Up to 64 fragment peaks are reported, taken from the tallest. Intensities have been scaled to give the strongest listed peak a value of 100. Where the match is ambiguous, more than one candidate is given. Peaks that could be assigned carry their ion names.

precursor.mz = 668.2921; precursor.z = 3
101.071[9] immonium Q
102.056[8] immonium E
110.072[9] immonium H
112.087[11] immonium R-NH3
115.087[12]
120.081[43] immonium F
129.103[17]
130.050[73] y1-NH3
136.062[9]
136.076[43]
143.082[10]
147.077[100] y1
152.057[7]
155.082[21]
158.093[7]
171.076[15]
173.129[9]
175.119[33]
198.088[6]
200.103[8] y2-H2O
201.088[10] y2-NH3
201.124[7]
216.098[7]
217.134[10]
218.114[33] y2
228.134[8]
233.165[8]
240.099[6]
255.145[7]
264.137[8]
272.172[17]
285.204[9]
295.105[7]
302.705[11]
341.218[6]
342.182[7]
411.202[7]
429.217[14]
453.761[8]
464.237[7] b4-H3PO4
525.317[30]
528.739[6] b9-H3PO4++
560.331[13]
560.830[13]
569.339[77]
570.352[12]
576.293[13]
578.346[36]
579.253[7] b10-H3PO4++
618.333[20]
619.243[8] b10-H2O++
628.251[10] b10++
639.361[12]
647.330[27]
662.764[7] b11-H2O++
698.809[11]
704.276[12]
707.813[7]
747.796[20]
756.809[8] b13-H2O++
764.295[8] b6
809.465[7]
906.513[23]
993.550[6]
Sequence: TRS(+79.97)HMAFENTSTSIAAAQ, probability 45% or T(+79.97)RSHMAFENTSTSIAAAQ, probability 40%
The site of the modification is ambiguous.
Protein: UTP--glucose-1-phosphate uridylyltransferase (NCU02797, Q7SEL5) | Precursor neutral mass: 2001.854 Da

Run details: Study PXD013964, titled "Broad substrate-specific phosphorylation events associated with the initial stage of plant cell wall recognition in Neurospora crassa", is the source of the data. Species: Neurospora crassa. The sample: strain: FGSC 2489; genotype: wild type; medium: Vogel's salts, pre-grown on 2% sucrose; treatment: glucomannodextrins; dose: 2 mM; time: 2 minute; extract: IMAC phosphopeptide enrichment. Proteins were proteolysed with trypsin. Spectra from Q Exactive.